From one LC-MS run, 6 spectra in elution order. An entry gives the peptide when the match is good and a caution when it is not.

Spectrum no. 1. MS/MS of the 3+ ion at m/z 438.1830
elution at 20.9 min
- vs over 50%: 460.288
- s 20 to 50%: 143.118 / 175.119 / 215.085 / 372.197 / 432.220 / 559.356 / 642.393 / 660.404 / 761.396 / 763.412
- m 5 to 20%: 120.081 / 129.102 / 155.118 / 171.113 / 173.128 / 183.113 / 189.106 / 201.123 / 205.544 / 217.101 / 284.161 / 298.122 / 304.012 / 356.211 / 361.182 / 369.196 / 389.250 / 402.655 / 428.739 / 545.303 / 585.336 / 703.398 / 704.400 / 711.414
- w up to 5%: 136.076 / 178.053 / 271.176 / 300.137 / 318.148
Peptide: NDASEVVLAGER and an iron(III) ion in place of three protons (+52.911 Da), position not fixed by the fragments
Estimated probability: 40%
Other candidates: something unlisted (60%)
Assigned peaks: 175.119 y1 +R | 361.182 y3 +GE | 432.220 y4 +A | 545.303 y5 +L

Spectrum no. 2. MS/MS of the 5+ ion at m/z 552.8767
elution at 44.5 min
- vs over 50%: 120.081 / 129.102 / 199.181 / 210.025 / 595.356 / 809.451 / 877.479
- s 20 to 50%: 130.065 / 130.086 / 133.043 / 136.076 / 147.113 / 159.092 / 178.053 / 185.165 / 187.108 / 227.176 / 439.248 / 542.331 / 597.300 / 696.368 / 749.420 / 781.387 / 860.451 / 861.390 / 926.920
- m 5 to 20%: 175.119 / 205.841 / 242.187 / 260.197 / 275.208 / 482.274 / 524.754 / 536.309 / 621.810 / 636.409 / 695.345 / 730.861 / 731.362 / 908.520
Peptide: LVRPEVDVMC[Carbamidomethyl]TAFHD[Dehydrated]NEETFLKK
Estimated probability: 35%
Other candidates: LVRPEVDVMC[Carbamidomethyl]TAFHDNE[Dehydrated]ETFLKK (25%); LVRPEVDVMC[Carbamidomethyl]TAFHDNEE[Dehydrated]TFLKK (25%); something unlisted (15%)
Protein's organism: Homo sapiens
Assigned peaks (top candidate): 147.113 y1 +K | 275.208 y2 +K | 636.409 y5 +TFL | 621.810 y10++ | 695.345 y11++ +F | 730.861 y12++ +A | 781.387 y13++ +T | 926.920 y15++ +MC[Carbamidomethyl] | 595.356 b5 | 809.451 b7 +VD | 908.520 b8 +V | 129.102 y1-H2O | 130.086 y1-NH3 | 185.165 a2 | 242.187 internal LK | 482.274 internal VRPE | 120.081 F immonium | 133.043 C(cam) immonium | 731.362 y12++ isotope

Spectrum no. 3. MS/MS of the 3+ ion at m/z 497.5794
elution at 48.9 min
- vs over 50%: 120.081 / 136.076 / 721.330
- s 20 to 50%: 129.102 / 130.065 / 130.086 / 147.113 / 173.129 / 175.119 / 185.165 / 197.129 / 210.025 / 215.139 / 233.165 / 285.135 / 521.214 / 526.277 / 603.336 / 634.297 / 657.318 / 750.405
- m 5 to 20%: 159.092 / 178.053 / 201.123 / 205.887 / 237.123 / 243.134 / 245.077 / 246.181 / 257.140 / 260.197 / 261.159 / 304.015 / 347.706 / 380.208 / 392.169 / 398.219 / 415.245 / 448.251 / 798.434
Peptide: HFLQMLSLENCR
Estimated probability: 99%
Elemental formula: C64H103N19O18S2; Protein's organism: Homo sapiens; Residues the ladder does not order: H1-F2, N10-C11
Assigned peaks: 175.119 y1 +R | 392.169 y3 +NC | 521.214 y4 +E | 634.297 y5 +L | 721.330 y6 +S | 285.135 b2 +HF | 398.219 b3 +L | 526.277 b4 +Q | 657.318 b5 +M | 380.208 b3-H2O | 257.140 a2 | 173.129 internal LS-CO | 201.123 internal LS | 215.139 internal LE-CO | 233.165 internal FL-CO | 243.134 internal LE | 261.159 internal FL | 120.081 F immonium

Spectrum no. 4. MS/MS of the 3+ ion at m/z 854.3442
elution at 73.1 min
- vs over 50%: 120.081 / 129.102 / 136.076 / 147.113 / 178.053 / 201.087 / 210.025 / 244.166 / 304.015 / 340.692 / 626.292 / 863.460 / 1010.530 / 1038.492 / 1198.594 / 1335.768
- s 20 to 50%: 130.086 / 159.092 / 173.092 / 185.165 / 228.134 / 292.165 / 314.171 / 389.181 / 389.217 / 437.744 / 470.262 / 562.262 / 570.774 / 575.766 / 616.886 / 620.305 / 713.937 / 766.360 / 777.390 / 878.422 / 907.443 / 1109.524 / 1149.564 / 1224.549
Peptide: IMQSSSEVGYDAMAGDFVNMVEK, carrying an iron(III) ion in place of three protons (+52.911 Da) at an undetermined site
Estimated probability: 40%
Other candidates: something unlisted (60%)
Assigned peaks: 147.113 y1 +K | 620.305 y5 | 1038.492 y9 | 1109.524 y10 +A | 129.102 y1-H2O | 130.086 y1-NH3 | 120.081 F immonium | 136.076 Y immonium

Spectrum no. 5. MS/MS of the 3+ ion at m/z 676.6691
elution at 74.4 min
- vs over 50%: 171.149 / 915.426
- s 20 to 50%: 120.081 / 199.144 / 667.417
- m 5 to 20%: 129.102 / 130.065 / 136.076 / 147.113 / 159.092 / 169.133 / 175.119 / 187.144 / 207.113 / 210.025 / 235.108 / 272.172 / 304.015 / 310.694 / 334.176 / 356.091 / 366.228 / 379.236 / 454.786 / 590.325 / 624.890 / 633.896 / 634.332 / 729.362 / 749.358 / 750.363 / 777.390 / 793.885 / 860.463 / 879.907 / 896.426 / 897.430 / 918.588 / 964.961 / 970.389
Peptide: VVAGDEWLFEGPGTYIPR and a sodium ion in place of a proton (+21.982 Da), position not fixed by the fragments
Estimated probability: 40%
Other candidates: something unlisted (60%)
Assigned peaks: 175.119 y1 +R | 272.172 y2 +P | 860.463 y8 | 793.885 y13++ | 879.907 y15++ +GD | 915.426 y16++ +A | 964.961 y17++ +V | 199.144 b2 +VV | 171.149 a2 | 120.081 F immonium | 136.076 Y immonium | 159.092 W immonium

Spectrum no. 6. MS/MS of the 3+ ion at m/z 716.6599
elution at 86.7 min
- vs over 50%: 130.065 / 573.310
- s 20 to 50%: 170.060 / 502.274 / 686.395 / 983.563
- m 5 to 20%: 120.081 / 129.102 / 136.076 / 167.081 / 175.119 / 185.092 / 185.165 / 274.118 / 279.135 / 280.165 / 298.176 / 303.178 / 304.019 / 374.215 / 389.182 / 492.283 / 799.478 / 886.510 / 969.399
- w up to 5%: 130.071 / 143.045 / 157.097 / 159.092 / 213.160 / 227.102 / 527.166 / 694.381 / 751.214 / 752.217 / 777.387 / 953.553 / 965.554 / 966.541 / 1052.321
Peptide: DWPELQDDIPSILAQAQR and an iron(III) ion in place of three protons (+52.911 Da), position not fixed by the fragments
Estimated probability: 90%
Protein's organism: Homo sapiens
Assigned peaks: 175.119 y1 +R | 303.178 y2 +Q | 374.215 y3 +A | 502.274 y4 +Q | 573.310 y5 +A | 686.395 y6 +L | 799.478 y7 +I | 886.510 y8 +S | 983.563 y9 +P | 492.283 y9++ | 1052.321 b8 | 965.554 y9-H2O | 966.541 y9-NH3 | 274.118 a2 | 157.097 internal PS-CO | 167.081 internal PS-H2O | 185.092 internal PS | 280.165 internal IPS-H2O | 298.176 internal IPS | 751.214 internal PE[Cation:Fe]LQDD | 159.092 W immonium

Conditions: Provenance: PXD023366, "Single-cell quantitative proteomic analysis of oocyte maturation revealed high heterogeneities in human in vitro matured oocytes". Species of origin: Homo sapiens. Single-cell label-free proteomics compared human oocytes at the germinal vesicle (immature) stage with metaphase II oocytes matured in vitro or in vivo, to describe protein changes during maturation and heterogeneity of in vitro matured oocytes. Several oocytes were often taken from the same donor. Experimental condition: material: oocyte (single cell); time: germinal vesicle stage; treatment: none (immature). Protease: trypsin. Instrument: Q Exactive HF, HCD.